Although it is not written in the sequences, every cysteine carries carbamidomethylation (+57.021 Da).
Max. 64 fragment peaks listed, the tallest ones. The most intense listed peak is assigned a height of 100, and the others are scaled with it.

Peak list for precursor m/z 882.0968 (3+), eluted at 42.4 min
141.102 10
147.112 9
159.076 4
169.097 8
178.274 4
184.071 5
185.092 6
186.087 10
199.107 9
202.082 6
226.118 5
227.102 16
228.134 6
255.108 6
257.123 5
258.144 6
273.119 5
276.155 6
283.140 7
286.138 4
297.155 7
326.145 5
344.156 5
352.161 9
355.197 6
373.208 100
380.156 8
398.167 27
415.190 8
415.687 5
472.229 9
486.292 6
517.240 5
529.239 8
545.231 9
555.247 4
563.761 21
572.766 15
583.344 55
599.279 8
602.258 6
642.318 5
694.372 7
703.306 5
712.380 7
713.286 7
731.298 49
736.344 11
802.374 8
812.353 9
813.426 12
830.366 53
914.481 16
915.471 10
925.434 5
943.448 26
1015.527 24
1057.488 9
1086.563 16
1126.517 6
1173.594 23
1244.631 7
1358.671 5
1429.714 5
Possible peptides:
1) PAGGDFGEVLNSAANASATTTEPLPEK: almost certain, 99%
Mods: none | Molecular formula: C113H178N30O43 | Calculated monoisotopic mass: 2643.2664 Da | Precursor mass error: +0.8 ppm | Share of listed intensity explained: 83% | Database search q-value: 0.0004 | Taxon: Homo sapiens | Precursor neutral mass: 2643.269 Da
Explained peaks:
a2: 141.10
y1: 147.11
int SA: 159.08
b2: 169.10
int NS-18: 184.07
int AN: 186.09
int EP-28: 199.11
int NS: 202.08
b3: 226.12
int EP: 227.10
int LN: 228.13
int NSA-18: 255.11
int AAN: 257.12
y2-18: 258.14
int NSA: 273.12
y2: 276.16
b4: 283.14
int GEV: 286.14
int NSAA: 344.16
y3-18: 355.20
y3: 373.21
b5-18: 380.16
b5: 398.17
y4: 486.29
a6: 517.24
b6: 545.23
y5: 583.34
b7: 602.26
y6-18: 694.37
a8: 703.31
y6: 712.38
b8-18: 713.29
b8: 731.30
a9: 802.37
b9-18: 812.35
y7: 813.43
b9: 830.37
y8: 914.48
b10-18: 925.43
b10: 943.45
y9: 1015.53
b11: 1057.49
y10: 1086.56
b12-18: 1126.52
y11: 1173.59
y12: 1244.63
y13: 1358.67
y14: 1429.71

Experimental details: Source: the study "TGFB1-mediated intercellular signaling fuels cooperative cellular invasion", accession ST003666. organism=Homo sapiens. The study asks how leader and follower cell subpopulations, isolated from a collectively invading cancer cell population by image-guided selection (SaGA), communicate during cooperative invasion. Conditioned media from the two subpopulations were compared by label-free proteomics to define differences in their secreted proteins. Conditions of this sample: material: conditioned medium; strain: follower subpopulation. Peptides were generated by digestion with trypsin. For these measurements the instrument was Thermo Orbitrap Fusion Lumos Tribrid and fragmentation was done by HCD.